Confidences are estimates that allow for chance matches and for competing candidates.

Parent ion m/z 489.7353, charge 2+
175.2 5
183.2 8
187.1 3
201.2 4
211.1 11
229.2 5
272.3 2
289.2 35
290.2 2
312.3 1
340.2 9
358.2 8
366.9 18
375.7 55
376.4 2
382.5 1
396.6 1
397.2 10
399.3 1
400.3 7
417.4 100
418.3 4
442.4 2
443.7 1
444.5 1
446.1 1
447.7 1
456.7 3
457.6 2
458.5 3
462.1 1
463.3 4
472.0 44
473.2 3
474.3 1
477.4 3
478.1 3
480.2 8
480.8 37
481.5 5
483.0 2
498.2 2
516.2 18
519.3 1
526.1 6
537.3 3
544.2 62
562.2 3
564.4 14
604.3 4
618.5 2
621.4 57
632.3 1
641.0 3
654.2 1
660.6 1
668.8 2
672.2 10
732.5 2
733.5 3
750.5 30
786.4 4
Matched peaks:
- y1, 175.2
- y2, 289.2
- y3, 417.4
- y4, 564.4
- y5, 621.4
- y6, 750.5
- y6²⁺, 375.7
- b2, 229.2
- b3, 358.2
- b5, 562.2
- y2-NH3, 272.3
- y3-NH3, 400.3
- y5-NH3, 604.3
- y6-NH3, 733.5
- y6-H2O²⁺, 366.9
- b2-H2O, 211.1
- b3-H2O, 340.2
- b4-H2O, 397.2
- b7-H2O, 786.4
- a2, 201.2
- p-H2O²⁺, 480.8
- y3 M+1, 418.3
Shortlist:
- EVEGFQNR, confident, 99%
PTMs: none; Chemical formula: C41H63N13O15; Theoretical neutral mass: 977.4567 Da; Intensity explained: 66%; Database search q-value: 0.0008; Neutral mass: 977.456 Da

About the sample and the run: This one is from Magallana gigas. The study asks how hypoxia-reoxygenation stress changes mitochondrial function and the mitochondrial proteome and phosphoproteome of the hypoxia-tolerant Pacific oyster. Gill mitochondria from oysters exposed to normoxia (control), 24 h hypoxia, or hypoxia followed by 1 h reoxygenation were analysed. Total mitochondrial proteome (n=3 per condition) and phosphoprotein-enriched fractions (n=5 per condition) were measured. Sample details: material: gill mitochondria. Protein digestion was performed with trypsin. Fragmentation used: CID. Low-resolution MS/MS; allow 0.5 m/z on fragment masses.